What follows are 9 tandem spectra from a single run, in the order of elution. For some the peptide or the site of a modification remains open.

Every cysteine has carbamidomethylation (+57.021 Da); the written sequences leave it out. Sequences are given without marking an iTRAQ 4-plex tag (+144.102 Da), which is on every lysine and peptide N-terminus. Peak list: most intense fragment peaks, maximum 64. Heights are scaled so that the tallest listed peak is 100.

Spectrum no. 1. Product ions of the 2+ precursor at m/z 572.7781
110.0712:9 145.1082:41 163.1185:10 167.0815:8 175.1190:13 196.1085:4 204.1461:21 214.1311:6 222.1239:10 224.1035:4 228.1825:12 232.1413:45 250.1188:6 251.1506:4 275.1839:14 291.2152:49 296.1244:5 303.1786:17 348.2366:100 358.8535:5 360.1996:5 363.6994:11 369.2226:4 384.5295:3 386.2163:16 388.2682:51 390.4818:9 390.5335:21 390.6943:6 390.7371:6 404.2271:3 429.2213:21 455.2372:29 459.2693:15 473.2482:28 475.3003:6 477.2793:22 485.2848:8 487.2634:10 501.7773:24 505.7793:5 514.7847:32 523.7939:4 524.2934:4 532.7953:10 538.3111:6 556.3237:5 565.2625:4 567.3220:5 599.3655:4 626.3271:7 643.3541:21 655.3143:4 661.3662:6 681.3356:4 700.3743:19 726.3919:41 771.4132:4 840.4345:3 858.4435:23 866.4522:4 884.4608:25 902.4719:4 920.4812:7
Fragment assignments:
- y1, 291.2152
- y2, 348.2366
- y3, 477.2793
- b1, 232.1413
- b2, 303.1786
- b3, 404.2271
- y3-18, 459.2693
- y4-18, 556.3237
- y5-98, 643.3541
- b3-18, 386.2163
- b4-98, 473.2482
- a1, 204.1461
- a2, 275.1839
- precursor-98^2+, 523.7939
- cleaved tag, 145.1082
- precursor-98^2+ M+1, 524.2934
Sequence: SATS[Phospho]PEGK
Posterior probability: 90%
Also possible: SAT[Phospho]SPEGK (prob. 10%)
Localization is not certain.
PTMs: phosphorylation on S4; Monoisotopic mass: 1143.5417 Da; Matched intensity: 44%; Protein match: Elongation factor 2 (EEF2, P13639); Taxon: Homo sapiens; Measured neutral mass: 1143.542 Da

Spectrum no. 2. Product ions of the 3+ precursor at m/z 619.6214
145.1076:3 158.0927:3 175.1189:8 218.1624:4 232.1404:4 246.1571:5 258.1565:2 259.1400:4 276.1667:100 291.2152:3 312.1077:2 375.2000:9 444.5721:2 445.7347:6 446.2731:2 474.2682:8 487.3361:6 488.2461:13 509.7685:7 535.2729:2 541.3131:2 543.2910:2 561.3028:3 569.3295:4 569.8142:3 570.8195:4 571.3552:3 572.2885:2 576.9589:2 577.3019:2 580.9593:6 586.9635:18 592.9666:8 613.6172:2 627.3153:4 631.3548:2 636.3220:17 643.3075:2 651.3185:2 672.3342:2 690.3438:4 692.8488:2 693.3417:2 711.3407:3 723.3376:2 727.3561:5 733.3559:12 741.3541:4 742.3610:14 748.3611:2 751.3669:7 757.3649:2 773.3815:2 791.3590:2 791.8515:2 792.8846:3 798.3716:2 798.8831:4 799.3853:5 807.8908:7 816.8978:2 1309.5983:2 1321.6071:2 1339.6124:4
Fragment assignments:
- y1, 175.1189
- y2, 276.1667
- y4, 488.2461
- b1, 246.1571
- b2, 375.2000
- b3, 474.2682
- b4, 561.3028
- b5, 690.3438
- b8^2+, 509.7685
- y1-17, 158.0927
- y2-18, 258.1565
- y2-17, 259.1400
- y7-98, 741.3541
- y10-98^2+, 535.2729
- y12-98^2+, 643.3075
- y13-98^2+, 692.8488
- y14-98^2+, 757.3649
- b4-18, 543.2910
- b5-18, 672.3342
- b6-18, 773.3815
- b11-98^2+, 636.3220
- b13-98^2+, 742.3610
- b14-98^2+, 792.8846
- a1, 218.1624
- a3, 446.2731
- precursor-98^3+, 586.9635
- precursor-18^3+, 613.6172
- cleaved tag, 145.1076
Sequence: TEVSETARPSS[Phospho]PDTR
Posterior probability: 90%
Also possible: TEVSETARPS[Phospho]SPDTR (prob. 5%)
Localization is not certain.
PTMs: phosphorylation on S11; Monoisotopic mass: 1855.8435 Da; Matched intensity: 65%; Protein match: Zinc finger BED domain-containing protein 4 (ZBED4, O75132); Taxon: Homo sapiens; Measured neutral mass: 1855.842 Da

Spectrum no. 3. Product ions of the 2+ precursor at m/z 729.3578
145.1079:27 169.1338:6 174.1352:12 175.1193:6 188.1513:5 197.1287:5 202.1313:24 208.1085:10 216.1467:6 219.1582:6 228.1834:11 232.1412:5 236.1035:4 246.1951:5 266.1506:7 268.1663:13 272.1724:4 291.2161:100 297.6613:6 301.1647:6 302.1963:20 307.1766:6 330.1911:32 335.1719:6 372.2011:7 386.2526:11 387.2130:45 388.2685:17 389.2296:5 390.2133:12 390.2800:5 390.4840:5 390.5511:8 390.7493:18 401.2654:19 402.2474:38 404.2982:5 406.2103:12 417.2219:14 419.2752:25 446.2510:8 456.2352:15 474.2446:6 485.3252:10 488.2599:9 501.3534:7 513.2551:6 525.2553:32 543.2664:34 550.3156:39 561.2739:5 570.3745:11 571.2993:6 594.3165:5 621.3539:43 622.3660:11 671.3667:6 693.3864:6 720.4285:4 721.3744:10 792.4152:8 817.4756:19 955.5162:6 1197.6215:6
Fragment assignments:
- y1, 291.2161
- y2, 419.2752
- y3, 550.3156
- y4, 621.3539
- y5, 720.4285
- y6, 817.4756
- b1, 202.1313
- b2, 330.1911
- b3, 387.2130
- b4, 474.2446
- y2-18, 401.2654
- y2-17, 402.2474
- b4-18, 456.2352
- b5-98, 543.2664
- a1, 174.1352
- a2, 302.1963
- a4, 446.2510
- int PV-28, 169.1338
- int PV, 197.1287
- int PVA, 268.1663
Sequence: GQGSS[Phospho]PVAMQK
Posterior probability: 95%
PTMs: phosphorylation on S5; Monoisotopic mass: 1456.6989 Da; Matched intensity: 57%; Protein match: Vinculin (VCL, P18206); Taxon: Homo sapiens; Measured neutral mass: 1456.701 Da

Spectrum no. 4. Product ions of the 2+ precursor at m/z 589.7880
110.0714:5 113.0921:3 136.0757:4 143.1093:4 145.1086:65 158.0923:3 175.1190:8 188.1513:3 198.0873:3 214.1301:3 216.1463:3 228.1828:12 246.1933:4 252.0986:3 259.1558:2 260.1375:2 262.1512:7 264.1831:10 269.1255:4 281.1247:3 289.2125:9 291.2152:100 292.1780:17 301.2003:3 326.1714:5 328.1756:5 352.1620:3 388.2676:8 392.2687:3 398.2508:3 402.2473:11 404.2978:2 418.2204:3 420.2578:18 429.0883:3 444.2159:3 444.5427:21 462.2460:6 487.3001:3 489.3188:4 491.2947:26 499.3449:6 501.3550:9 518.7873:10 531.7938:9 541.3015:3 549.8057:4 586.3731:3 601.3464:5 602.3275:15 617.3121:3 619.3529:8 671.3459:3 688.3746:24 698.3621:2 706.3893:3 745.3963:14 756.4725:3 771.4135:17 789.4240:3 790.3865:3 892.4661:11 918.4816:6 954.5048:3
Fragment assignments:
- y1, 291.2152
- y2, 420.2578
- y3, 491.2947
- y4, 619.3529
- b1, 292.1780
- y2-18, 402.2473
- y4-18, 601.3464
- y4-17, 602.3275
- y5-98, 688.3746
- y6-98, 789.4240
- b3-98, 462.2460
- b6-98, 790.3865
- a1, 264.1831
- cleaved tag, 145.1086
Sequence: FTS[Phospho]QAEK
Posterior probability: 55%
Also possible: FT[Phospho]SQAEK (prob. 40%)
Localization is not certain.
Protein match: Claspin (CLSPN, Q9HAW4); Taxon: Homo sapiens; Measured neutral mass: 1177.561 Da

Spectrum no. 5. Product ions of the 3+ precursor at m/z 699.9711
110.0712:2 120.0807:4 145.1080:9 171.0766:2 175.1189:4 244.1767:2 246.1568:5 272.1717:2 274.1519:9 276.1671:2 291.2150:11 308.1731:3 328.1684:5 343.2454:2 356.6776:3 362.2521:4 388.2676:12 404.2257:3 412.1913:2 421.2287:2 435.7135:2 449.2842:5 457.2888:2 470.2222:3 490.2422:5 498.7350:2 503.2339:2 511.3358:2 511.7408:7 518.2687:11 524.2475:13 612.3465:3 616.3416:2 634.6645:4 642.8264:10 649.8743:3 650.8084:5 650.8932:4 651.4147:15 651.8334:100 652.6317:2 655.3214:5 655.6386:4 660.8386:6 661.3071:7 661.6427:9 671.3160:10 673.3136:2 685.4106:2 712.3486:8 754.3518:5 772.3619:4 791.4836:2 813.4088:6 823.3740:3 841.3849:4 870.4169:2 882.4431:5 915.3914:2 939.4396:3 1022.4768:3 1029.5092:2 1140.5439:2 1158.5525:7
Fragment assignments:
- y1, 175.1189
- y2, 276.1671
- y3, 404.2257
- y4, 518.2687
- y5, 655.3214
- y5^2+, 328.1684
- y6, 712.3486
- y6^2+, 356.6776
- y8, 870.4169
- y8^2+, 435.7135
- b1, 308.1731
- b3, 524.2475
- b4, 671.3160
- b5, 772.3619
- y9-98, 939.4396
- y9-98^2+, 470.2222
- b5-18, 754.3518
- b6-18, 841.3849
- immonium H, 110.0712
- immonium F, 120.0807
- cleaved tag, 145.1080
Sequence: YSEFTSTTS[Phospho]GTGHNQTR
Posterior probability: 85%
Also possible: YSEFTS[Phospho]TTSGTGHNQTR (prob. 5%)
Localization is not certain.
PTMs: phosphorylation on S9; Monoisotopic mass: 2096.8922 Da; Matched intensity: 27%; Protein match: Adhesion G protein-coupled receptor E5 (ADGRE5, P48960); Taxon: Homo sapiens; Measured neutral mass: 2096.891 Da

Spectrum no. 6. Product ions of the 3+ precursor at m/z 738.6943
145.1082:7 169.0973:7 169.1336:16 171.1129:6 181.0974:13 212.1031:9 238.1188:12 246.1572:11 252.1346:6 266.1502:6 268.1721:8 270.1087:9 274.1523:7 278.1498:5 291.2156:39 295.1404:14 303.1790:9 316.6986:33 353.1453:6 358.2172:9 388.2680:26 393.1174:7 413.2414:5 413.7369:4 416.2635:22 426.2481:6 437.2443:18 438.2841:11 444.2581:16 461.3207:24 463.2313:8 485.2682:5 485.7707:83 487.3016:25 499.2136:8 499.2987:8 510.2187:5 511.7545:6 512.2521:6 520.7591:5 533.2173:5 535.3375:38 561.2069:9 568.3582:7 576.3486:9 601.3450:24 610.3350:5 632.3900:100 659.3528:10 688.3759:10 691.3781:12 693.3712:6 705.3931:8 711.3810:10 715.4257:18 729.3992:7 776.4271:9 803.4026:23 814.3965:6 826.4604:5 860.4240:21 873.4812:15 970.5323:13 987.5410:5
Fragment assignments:
- y1, 291.2156
- y2, 438.2841
- y3, 535.3375
- y3^2+, 268.1721
- y4, 632.3900
- y4^2+, 316.6986
- b2, 303.1790
- b3, 416.2635
- b4, 487.3016
- b5, 601.3450
- b6, 688.3759
- b7, 803.4026
- b8, 860.4240
- y5-98, 715.4257
- y5-98^2+, 358.2172
- y8-98, 987.5410
- a3, 388.2680
- int DGP, 270.1087
- cleaved tag, 145.1082
Sequence: ASIANSDGPTAGSQT[Phospho]PPFK
Posterior probability: 95%
PTMs: phosphorylation on T15; Monoisotopic mass: 2213.0609 Da; Matched intensity: 48%; Protein match: Phosphatase and actin regulator 2 (PHACTR2, O75167); Taxon: Homo sapiens; Measured neutral mass: 2213.061 Da

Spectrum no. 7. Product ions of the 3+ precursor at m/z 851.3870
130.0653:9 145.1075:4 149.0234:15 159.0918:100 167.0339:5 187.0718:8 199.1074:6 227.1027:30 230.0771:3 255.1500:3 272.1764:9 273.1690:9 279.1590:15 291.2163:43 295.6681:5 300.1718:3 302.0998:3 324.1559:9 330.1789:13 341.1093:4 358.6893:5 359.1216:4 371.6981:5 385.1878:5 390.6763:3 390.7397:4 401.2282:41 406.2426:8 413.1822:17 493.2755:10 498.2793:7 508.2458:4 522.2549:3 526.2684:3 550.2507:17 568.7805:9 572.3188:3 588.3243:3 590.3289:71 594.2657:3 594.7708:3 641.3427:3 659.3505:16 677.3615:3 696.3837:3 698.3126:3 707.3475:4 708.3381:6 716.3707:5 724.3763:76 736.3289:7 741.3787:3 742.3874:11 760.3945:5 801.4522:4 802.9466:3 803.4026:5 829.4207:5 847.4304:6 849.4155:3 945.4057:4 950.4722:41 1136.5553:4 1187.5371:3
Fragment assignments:
- y1, 291.2163
- y2, 406.2426
- y3, 493.2755
- y4, 590.3289
- y4^2+, 295.6681
- y7, 945.4057
- b1, 273.1690
- b2, 401.2282
- b3, 498.2793
- b5, 724.3763
- b7, 950.4722
- b8, 1136.5553
- y4-18, 572.3188
- y5-98, 659.3505
- y5-98^2+, 330.1789
- y6-98, 760.3945
- y7-98, 847.4304
- b5-17, 707.3475
- a5, 696.3837
- int GE, 187.0718
- int PE-28, 199.1074
- int PE, 227.1027
- int GDG, 230.0771
- int WI-28, 272.1764
- int WI, 300.1718
- int DGE, 302.0998
- int PPE, 324.1559
- int GDGE, 359.1216
- int PEW, 413.1822
- int PEWI, 526.2684
- int PPEPE, 550.2507
- int PEWIGD, 698.3126
- int PPEPEW, 736.3289
- immonium W, 159.0918
Sequence: QQPPEPEWIGDGESTS[Phospho]PSDK
Posterior probability: 90%
Also possible: QQPPEPEWIGDGEST[Phospho]SPSDK (prob. 5%)
Localization is not certain.
PTMs: phosphorylation on S16; Monoisotopic mass: 2551.1359 Da; Matched intensity: 79%; Protein match: ATP-binding cassette sub-family F member 1 (ABCF1, Q8NE71); Taxon: Homo sapiens; Measured neutral mass: 2551.139 Da

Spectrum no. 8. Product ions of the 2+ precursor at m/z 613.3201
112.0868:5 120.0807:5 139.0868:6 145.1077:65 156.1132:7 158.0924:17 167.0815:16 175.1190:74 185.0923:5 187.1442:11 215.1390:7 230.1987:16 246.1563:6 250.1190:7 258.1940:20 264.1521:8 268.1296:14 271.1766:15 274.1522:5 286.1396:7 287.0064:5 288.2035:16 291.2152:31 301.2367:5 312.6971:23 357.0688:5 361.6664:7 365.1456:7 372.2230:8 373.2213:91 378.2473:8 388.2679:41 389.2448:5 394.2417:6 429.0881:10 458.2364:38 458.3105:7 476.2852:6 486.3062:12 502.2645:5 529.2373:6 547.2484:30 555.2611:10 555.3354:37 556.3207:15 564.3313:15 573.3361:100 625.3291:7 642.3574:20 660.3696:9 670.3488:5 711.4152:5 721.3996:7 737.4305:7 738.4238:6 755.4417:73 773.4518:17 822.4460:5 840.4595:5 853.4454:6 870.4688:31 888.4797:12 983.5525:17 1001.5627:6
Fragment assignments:
- y1, 175.1190
- y2, 288.2035
- y4, 476.2852
- y5, 573.3361
- b1, 258.1940
- b2, 373.2213
- b3, 486.3062
- y1-17, 158.0924
- y2-17, 271.1766
- y3-17, 372.2230
- y6-98, 642.3574
- y6-18^2+, 361.6664
- y7-98, 755.4417
- y8-98, 870.4688
- b7-98, 840.4595
- a1, 230.1987
- a3, 458.3105
- precursor-98^2+, 564.3313
- int PS-18, 167.0815
- int PS, 185.0923
- int TL-28, 187.1442
- int TL, 215.1390
- int PST-18, 268.1296
- int PST, 286.1396
- immonium R-17, 112.0868
Sequence: IDIS[Phospho]PSTLR
Posterior probability: 98%
PTMs: phosphorylation on S4; Monoisotopic mass: 1224.6237 Da; Matched intensity: 54%; Protein match: Bcl-2-associated transcription factor 1 (BCLAF1, Q9NYF8); Taxon: Homo sapiens; Measured neutral mass: 1224.626 Da

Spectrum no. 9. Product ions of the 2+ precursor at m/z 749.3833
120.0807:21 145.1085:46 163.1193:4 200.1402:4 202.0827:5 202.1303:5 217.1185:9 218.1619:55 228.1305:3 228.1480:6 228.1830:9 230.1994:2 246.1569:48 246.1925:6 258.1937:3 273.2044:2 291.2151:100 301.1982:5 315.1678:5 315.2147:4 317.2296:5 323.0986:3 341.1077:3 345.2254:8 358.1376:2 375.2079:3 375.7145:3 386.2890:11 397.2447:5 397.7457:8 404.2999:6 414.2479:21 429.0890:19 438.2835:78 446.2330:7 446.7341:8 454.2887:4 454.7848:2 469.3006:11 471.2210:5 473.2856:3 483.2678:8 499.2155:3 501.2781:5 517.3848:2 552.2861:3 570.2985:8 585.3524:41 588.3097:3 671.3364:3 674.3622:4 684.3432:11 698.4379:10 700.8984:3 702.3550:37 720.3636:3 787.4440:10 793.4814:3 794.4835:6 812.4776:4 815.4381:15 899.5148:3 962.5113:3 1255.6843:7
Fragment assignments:
- y1, 291.2151
- y2, 438.2835
- y3, 585.3524
- y4, 698.4379
- y5, 812.4776
- y6, 899.5148
- b1, 246.1569
- b2, 345.2254
- y1-18, 273.2044
- b3-98, 414.2479
- b4-98, 501.2781
- b5-98, 588.3097
- b6-98, 702.3550
- b7-98, 815.4381
- b8-98, 962.5113
- a1, 218.1619
- a2, 317.2296
- int SN, 202.0827
- int SNL, 315.1678
- immonium F, 120.0807
- cleaved tag, 145.1085
Sequence: TVS[Phospho]SSNLFFK
Posterior probability: 90%
Also possible: TVSS[Phospho]SNLFFK (prob. 5%)
Localization is not certain.
PTMs: phosphorylation on S3; Monoisotopic mass: 1496.7520 Da; Matched intensity: 68%; Protein match: FERM domain-containing protein 5 (FRMD5, Q7Z6J6); Taxon: Homo sapiens; Measured neutral mass: 1496.752 Da

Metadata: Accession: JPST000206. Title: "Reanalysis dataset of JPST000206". This one is from Homo sapiens. Sample conditions: strain: HCT116; material: cells; extract: IMAC phosphopeptide enrichment; itraq mix: metastatic clone (116, 117) and non-metastatic parent clone (114, 115). Digestion enzyme: trypsin. The instrument was LTQ Orbitrap Velos.